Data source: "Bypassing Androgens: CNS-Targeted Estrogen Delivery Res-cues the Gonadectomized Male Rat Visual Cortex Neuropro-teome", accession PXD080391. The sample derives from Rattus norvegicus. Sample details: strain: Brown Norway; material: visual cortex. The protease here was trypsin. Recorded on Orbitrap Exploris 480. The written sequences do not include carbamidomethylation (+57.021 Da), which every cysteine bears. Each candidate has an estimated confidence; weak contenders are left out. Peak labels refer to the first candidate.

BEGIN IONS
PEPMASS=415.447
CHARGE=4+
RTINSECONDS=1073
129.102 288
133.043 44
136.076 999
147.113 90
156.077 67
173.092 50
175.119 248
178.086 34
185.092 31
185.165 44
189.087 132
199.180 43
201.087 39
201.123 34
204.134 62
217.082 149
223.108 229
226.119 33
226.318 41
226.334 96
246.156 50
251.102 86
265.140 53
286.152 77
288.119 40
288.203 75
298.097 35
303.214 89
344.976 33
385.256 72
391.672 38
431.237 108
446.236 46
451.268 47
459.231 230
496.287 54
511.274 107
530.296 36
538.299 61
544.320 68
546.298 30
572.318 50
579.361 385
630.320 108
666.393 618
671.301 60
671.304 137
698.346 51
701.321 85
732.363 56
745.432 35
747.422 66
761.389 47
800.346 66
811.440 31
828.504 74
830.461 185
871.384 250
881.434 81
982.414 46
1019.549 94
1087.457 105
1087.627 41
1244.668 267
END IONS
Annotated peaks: {"imm C(cam)": 133.043, "y1": 175.119, "y2": 246.156, "y6-H2O++": 391.672, "a5": 431.237, "b5": 459.231, "y4": 511.274, "a6": 544.320, "b6": 572.318, "y5": 671.304, "y6": 800.346, "y7": 871.384, "y8-H2O": 982.414, "y9": 1087.457}
Suggested sequence: GRGSTISEAECHQAR
Posterior probability: 99%
Molecular formula: C64H107N25O25S; Calculated mass: 1657.7591 Da; Matched intensity: 22%; Protein match: PHD finger protein 24 (Phf24, A0A8I6GMB9); Taxon: Rattus norvegicus; Observed mass: 1657.759 Da; Order not shown by the fragments: G1-T5, S7-E8, H12-Q13